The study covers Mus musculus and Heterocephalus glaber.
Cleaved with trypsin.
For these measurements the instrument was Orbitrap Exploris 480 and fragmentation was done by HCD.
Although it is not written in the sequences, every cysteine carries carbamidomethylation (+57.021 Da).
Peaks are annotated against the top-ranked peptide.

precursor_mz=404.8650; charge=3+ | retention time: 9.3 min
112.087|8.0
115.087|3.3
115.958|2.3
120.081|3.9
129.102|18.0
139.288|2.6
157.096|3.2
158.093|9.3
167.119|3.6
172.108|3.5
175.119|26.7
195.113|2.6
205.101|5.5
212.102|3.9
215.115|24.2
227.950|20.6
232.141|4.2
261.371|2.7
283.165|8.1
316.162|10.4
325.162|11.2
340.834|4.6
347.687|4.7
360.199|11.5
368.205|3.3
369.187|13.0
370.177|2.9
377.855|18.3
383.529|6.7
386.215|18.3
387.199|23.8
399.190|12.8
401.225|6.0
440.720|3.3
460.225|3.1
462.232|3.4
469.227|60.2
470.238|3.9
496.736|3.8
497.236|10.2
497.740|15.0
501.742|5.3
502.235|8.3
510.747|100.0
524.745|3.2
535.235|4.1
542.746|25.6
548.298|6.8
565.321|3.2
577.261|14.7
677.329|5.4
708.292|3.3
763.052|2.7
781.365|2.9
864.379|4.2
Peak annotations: y1 (175.12); y4 (565.32); y4 2+ (283.17); y5 2+ (347.69); y7 2+ (440.72); y8 2+ (469.23); y9 2+ (542.75); y1-NH3 (158.09); y3-NH3 (401.23); y4-NH3 (548.30); y8-H2O 2+ (460.23); y9-CH4SO 2+ (510.75); prec-NH3 3+ (399.19); R-NH3 immonium (112.09); F immonium (120.08)
Best hit: KM(+15.99)GGEEFSRR
How sure: very strong, 99%
PTMs: oxidation on M2; Formula: C49H81N17O17S; Calculated mass: 1211.5717 Da; Share of listed intensity explained: 47%; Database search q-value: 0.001; Order not shown by the fragments: G4-E5, F7-R9